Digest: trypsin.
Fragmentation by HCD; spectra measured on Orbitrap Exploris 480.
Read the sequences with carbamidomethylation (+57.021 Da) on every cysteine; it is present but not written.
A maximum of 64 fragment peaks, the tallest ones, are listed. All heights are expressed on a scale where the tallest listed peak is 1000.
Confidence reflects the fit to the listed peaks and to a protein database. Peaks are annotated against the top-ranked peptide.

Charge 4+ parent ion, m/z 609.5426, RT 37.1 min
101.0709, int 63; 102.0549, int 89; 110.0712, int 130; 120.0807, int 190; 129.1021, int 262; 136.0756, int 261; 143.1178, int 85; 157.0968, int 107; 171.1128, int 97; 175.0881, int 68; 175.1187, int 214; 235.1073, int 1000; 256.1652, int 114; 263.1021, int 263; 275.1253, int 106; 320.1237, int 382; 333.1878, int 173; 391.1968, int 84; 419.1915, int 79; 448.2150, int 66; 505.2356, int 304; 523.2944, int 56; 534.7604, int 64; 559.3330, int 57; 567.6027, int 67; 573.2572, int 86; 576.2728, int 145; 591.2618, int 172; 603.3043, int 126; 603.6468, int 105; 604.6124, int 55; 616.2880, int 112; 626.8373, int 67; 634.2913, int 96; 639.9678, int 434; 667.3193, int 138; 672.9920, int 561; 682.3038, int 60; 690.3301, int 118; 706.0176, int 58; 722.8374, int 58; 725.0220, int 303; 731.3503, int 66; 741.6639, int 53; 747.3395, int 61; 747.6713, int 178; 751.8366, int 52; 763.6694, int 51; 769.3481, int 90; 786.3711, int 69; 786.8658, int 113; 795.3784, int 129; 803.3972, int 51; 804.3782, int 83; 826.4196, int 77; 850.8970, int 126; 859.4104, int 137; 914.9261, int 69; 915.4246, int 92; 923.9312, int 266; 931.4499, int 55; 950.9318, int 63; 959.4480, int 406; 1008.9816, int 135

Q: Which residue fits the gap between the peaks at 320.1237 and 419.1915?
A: Difference 99.0678, in line with valine (V) (residue mass 99.0684).

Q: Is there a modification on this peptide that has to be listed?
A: No, nothing to report.

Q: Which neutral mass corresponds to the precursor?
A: Taking the proton mass 1.00728 off the m/z and then multiplying by 4 gives 2434.141 Da.

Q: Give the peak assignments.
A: 175.1187: y1 +R, 559.3330: y4 +QQK, 803.3972: y6 +ED, 931.4499: y7 +Q, 534.7604: y8++ +H, 667.3193: y10++ +QH, 731.3503: y11++ +Q, 795.3784: y12++ +Q, 859.4104: y13++ +Q, 923.9312: y14++ +E, 616.2880: y14+++, 959.4480: y15++ +A, 639.9678: y15+++, 1008.9816: y16++ +V, 672.9920: y16+++, 706.0176: y17+++ +V, 725.0220: y18+++ +G, 263.1021: b2 +DF, 320.1237: b3 +G, 419.1915: b4 +V, 786.3711: y6-NH3, 722.8374: y11-NH3++, 786.8658: y12-NH3++, 850.8970: y13-NH3++, 914.9261: y14-H2O++, 915.4246: y14-NH3++, 950.9318: y15-NH3++, 235.1073: a2, 391.1968: a4, 129.1021: int GV-CO, 143.1178: int VA-CO, 157.0968: int GV, 171.1128: int VA, 256.1652: int GVV, 101.0709: immonium Q, 102.0549: immonium E, 110.0712: immonium H, 120.0807: immonium F

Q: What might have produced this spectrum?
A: DFGVVAEQQQQHHQEDQQKR 99%
Likely interfering peptide: HHGTTGVNPGIDTHNQQHGTTGGYAGDTGR, charge 5, m/z 609.48; its peaks: 275.1253: b2, 333.1878: y3, 448.2150: y4, 505.2356: y5, 576.2728: y6, 591.2618: b6, 690.3301: b7, 804.3782: b8